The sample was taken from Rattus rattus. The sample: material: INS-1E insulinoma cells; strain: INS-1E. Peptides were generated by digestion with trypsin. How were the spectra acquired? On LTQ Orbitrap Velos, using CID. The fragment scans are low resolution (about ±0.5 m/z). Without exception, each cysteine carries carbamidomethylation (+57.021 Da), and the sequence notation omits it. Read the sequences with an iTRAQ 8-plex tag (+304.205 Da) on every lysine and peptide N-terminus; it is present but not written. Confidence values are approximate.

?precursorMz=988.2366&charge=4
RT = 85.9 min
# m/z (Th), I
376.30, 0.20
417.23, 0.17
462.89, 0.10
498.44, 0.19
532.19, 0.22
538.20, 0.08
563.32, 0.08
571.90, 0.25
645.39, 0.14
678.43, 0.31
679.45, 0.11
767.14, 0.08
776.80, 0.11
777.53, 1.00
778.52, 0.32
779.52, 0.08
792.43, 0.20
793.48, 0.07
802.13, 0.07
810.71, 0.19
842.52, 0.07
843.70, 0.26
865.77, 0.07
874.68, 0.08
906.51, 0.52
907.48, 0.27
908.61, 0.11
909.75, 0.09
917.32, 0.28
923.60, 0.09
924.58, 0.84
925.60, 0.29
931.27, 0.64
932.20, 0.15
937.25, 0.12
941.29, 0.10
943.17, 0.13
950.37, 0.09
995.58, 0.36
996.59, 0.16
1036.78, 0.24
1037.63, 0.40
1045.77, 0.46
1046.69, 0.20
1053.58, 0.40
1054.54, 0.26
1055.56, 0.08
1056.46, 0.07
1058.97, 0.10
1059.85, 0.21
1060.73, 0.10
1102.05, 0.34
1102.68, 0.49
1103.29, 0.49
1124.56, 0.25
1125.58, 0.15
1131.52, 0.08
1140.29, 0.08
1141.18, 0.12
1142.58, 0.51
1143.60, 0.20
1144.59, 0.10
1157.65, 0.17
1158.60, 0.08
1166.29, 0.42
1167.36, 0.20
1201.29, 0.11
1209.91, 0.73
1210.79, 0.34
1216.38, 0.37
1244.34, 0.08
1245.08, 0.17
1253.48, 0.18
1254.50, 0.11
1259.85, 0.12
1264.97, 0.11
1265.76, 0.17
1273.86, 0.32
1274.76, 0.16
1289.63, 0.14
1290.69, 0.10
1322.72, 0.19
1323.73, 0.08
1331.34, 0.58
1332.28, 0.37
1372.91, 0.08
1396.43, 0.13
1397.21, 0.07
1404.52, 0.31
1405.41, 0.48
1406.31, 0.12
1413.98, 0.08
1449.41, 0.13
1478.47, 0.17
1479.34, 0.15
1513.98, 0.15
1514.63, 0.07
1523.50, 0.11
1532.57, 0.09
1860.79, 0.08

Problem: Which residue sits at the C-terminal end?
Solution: Arginine, i.e. R.

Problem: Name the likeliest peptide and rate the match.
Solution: ATSNVFAM(ox)FDQSQIQEFKEAFNM(ox)IDQNR, probability 0.99

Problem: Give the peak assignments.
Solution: 777.53 b5+, 924.58 b6+, 1209.91 y17++, 931.27 b14++, 1331.34 y19++, 906.51 y7+, 1142.58 b8+, 1045.77 y14++, 1166.29 y16++, 1053.58 y8+, 995.58 b7+, 1102.05 y15++, 1273.86 y18++, 778.52 b5+ isotope, 678.43 b4+, 925.60 b6+ isotope, 917.32 y12++, 907.48 y7+ isotope, 843.70 y11++ or y18-H2O+++, 1054.54 y8+ isotope, 1124.56 y9+, 532.19 y4+, 1059.85 b16++, 376.30 b1+, 1143.60 b8+ isotope, 792.43 y6+, 1253.48 y10+, 1478.47 y21++, 417.23 y3+, 996.59 b7+ isotope, 1513.98 y22++ or b21-H2O++, 645.39 y5+, 1289.63 b9+, 1449.41 b20++, 679.45 b4+ isotope, 1254.50 y10+ isotope, 1290.69 b9+ isotope, 1413.98 b19++, 874.68 b13++, 767.14 b11++, 793.48 y6+ isotope

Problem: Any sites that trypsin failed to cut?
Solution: The sequence shows 1: after K18.